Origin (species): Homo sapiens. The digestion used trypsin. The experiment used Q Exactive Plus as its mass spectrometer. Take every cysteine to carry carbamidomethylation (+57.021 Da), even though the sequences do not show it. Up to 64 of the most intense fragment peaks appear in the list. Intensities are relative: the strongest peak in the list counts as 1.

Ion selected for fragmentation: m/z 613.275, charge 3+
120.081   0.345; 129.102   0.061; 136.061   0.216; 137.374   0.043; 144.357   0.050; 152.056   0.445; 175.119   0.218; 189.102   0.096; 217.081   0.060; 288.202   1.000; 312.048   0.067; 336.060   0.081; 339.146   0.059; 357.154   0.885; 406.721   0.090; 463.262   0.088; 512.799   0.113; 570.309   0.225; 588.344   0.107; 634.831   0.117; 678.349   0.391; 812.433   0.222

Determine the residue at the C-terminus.
The residue is arginine (R).

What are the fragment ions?
120.08: imm. F
175.12: y1
217.08: internal SE
288.20: y2
336.06: b3
406.72: y7++
463.26: y8++
512.80: y9++
570.31: y10++
588.34: y5
634.83: y11++
678.35: y12++
812.43: y7

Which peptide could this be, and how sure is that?
1) [Gln->pyro-Glu]-QGS[Phospho]FSEDVISHKGDLR: probable